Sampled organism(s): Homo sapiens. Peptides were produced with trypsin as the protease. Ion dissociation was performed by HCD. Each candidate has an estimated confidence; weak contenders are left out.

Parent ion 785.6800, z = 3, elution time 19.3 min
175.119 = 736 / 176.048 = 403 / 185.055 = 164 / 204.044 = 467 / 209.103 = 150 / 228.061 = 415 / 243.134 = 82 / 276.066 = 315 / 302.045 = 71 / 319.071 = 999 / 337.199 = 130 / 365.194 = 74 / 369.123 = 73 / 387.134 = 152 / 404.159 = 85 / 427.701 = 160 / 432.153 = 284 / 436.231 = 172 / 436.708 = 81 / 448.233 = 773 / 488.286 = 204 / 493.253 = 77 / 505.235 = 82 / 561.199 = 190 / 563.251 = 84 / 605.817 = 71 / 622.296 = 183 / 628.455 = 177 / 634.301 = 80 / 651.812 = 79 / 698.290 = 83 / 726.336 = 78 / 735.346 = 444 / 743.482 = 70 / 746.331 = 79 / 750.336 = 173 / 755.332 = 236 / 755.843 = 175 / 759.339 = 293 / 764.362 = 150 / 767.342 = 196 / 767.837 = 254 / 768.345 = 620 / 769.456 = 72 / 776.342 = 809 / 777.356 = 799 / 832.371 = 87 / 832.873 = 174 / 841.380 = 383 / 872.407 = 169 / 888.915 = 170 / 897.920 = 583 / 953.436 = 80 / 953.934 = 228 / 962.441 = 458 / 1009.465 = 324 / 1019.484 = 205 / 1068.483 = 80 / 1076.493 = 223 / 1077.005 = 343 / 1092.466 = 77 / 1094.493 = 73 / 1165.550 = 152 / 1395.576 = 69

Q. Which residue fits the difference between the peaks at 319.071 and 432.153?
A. gap=113.082; residue=leucine or isoleucine (L/I); residue mass=113.084

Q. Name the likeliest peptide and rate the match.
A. [Carbamyl]-C[Carbamidomethyl]DLELETNGRDHHTADLC[Carbamidomethyl]R
Match confidence: 99%

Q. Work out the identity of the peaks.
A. 175.119 = y1, 176.048 = a1, 204.044 = b1, 243.134 = internal LE, 319.071 = b2, 404.159 = a3, 427.701 = y7-H2O^2, 432.153 = b3, 436.708 = y7^2, 448.233 = y3, 505.235 = y8^2, 561.199 = b4, 634.301 = y5, 726.336 = y12^2, 735.346 = y6, 768.345 = y13-NH3^2, 832.371 = y14-H2O^2, 832.873 = y14-NH3^2, 841.380 = y14^2, 872.407 = y7, 888.915 = y15-H2O^2, 897.920 = y15^2, 953.436 = y16-H2O^2, 953.934 = y16-NH3^2, 962.441 = y16^2, 1009.465 = y8, 1076.493 = y18^2